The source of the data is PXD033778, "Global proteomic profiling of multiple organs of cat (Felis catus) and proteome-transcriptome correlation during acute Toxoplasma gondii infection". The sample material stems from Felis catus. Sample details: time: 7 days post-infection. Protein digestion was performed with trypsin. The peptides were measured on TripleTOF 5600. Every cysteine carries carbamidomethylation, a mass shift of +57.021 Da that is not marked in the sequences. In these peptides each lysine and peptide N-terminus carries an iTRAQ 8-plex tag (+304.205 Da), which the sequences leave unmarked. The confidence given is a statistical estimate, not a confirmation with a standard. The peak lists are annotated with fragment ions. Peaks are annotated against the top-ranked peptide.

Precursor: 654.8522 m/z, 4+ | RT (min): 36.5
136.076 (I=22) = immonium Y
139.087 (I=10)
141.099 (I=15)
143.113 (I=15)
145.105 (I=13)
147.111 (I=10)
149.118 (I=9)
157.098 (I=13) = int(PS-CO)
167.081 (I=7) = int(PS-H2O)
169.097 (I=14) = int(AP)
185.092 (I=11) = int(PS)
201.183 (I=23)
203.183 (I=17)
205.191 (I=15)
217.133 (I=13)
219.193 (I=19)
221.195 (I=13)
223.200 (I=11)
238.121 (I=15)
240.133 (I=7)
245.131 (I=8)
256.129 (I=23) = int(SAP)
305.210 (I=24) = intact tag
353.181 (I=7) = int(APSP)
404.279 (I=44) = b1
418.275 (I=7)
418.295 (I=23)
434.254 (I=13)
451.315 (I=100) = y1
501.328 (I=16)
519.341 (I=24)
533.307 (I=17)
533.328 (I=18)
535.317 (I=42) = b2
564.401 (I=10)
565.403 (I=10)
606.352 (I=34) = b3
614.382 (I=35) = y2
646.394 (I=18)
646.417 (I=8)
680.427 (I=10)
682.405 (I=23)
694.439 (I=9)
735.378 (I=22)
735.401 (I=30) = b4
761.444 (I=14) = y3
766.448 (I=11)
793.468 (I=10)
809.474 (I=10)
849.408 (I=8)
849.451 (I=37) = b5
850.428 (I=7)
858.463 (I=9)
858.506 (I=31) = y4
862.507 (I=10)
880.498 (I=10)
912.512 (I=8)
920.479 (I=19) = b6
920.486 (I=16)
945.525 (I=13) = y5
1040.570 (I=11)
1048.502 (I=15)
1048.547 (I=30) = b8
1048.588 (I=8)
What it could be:
  VMAENAAGISAPSPASPFYK [99%]
Molecular formula: C104[13C]14H186N28[15N]2O34S | Precursor error: -3.1 ppm | Cleavages seen: 12 of 19 | Observed mass: 2615.380 Da | Residues the ladder does not order: A7-G8, I9-A15